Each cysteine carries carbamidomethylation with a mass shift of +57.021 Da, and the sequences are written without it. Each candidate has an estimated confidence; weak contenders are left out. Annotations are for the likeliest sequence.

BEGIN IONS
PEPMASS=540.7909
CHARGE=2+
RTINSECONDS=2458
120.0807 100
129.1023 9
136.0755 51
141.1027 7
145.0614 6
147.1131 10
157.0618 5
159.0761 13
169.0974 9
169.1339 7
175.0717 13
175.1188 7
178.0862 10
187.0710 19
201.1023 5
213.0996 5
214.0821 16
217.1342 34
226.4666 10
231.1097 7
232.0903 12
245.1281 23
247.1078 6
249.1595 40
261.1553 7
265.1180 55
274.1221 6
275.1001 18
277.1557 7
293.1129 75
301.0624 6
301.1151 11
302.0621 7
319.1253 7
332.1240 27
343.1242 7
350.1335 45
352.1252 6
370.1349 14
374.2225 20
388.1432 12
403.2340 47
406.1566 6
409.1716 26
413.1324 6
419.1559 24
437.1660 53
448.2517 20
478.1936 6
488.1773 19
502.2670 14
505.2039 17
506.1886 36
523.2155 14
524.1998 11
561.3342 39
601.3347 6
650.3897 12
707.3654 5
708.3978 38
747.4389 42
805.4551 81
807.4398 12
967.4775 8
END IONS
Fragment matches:
m/z 147.11: y1
m/z 650.39: y6
m/z 747.44: y7
m/z 374.22: y7++
m/z 187.07: b2
m/z 129.10: y1-H2O
m/z 561.33: y5-H2O
m/z 159.08: a2
m/z 120.08: F immonium
Proposed peptide: DAFPASFVVK
Match probability: 90%
Chemical formula: C52H77N11O14
Theoretical neutral mass: 1079.5651 Da
Bonds covered: 4 of 9
Measured neutral mass: 1079.567 Da
Stretches of unproven order: D1-A2, A5-V9

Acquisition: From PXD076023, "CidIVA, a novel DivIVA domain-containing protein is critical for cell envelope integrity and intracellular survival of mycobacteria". Sample conditions: organism: Mycobacterium smegmatis; material: cell lysate immunoprecipitate; treatment: anti-FLAG pull-down; time: 12 h growth. Proteolysis was carried out with trypsin. Fragmentation: HCD; instrument: orbitrap.